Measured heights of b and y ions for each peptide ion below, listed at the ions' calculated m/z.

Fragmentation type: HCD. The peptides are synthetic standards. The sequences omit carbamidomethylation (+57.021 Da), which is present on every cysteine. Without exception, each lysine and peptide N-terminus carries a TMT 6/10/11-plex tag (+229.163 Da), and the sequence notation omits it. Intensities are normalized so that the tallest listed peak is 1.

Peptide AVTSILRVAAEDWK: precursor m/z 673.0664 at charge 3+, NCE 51
301.2073 (0.81) [b1] 376.2757 (0.50) [y1]
400.2757 (0.44) [b2] 485.8160 (0.07) [b7^2]
501.3234 (0.37) [b3] 562.3550 (0.53) [y2]
588.3555 (1.00) [b4] 677.3820 (0.08) [y3]
701.4395 (0.40) [b5] 728.4221 (0.04) [b12^2]
814.5236 (0.13) [b6] 877.4617 (0.05) [y5]
948.4988 (0.05) [y6]

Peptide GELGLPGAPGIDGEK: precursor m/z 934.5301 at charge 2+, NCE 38
287.1917 (0.10) [b1] 376.2757 (0.33) [y1]
416.2343 (0.43) [b2] 472.7661 (0.06) [y7^2]
505.3183 (0.06) [y2] 529.3184 (0.25) [b3]
562.3398 (0.74) [y3] 585.3218 (0.07) [y10^2]
586.3398 (1.00) [b4] 677.3668 (0.16) [y4]
699.4238 (0.68) [b5] 790.4508 (0.05) [y5]
796.4766 (0.03) [b6] 847.4723 (0.07) [y6]
853.4981 (0.19) [b7] 924.5352 (0.23) [b8]
944.5250 (0.58) [y7] 1015.5621 (0.10) [y8]
1072.5836 (0.06) [y9] 1169.6364 (0.48) [y10]
1306.7205 (0.07) [b12] 1339.7419 (0.05) [y12]

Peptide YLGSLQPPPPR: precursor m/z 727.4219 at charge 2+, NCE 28
175.1190 (0.09) [y1] 272.1717 (0.05) [y2]
369.2245 (0.08) [y3] 393.2336 (0.66) [b1]
446.2560 (0.07) [y8^2] 466.2773 (0.13) [y4]
506.3176 (0.42) [b2] 563.3391 (0.90) [b3]
650.3711 (0.21) [b4] 691.3886 (0.16) [y6]
763.4551 (0.24) [b5] 804.4727 (0.06) [y7]
891.5047 (1.00) [y8] 948.5261 (0.37) [y9]
988.5665 (0.05) [b7] 1061.6102 (0.29) [y10]

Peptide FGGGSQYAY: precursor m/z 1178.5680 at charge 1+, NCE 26
377.2386 (0.20) [b1] 434.2601 (0.11) [b2]
491.2816 (0.09) [b3] 548.3030 (0.12) [b4]
635.3350 (0.22) [b5] 763.3936 (0.69) [b6]
802.3366 (0.06) [y8] 926.4570 (0.94) [b7]
997.4941 (1.00) [b8]

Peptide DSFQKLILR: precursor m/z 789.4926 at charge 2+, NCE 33
175.1190 (0.41) [y1] 288.2030 (0.05) [y2]
345.1971 (0.39) [b1] 401.2871 (0.05) [y3]
432.2292 (0.06) [b2] 436.3181 (0.02) [y5^2]
500.3474 (0.02) [y6^2] 514.3712 (0.05) [y4]
532.8107 (0.06) [b5^2] 573.8817 (0.02) [y7^2]
579.2976 (0.04) [b3] 589.3527 (0.14) [b6^2]
617.3976 (1.00) [y8^2] 645.8947 (0.24) [b7^2]
702.4368 (0.18) [b8^2] 707.3562 (0.05) [b4]
871.6290 (0.03) [y5] 999.6876 (0.03) [y6]
1064.6140 (0.03) [b5] 1146.7560 (0.02) [y7]
1177.6981 (0.04) [b6] 1233.7881 (0.13) [y8]
1290.7822 (0.05) [b7] 1403.8662 (0.10) [b8]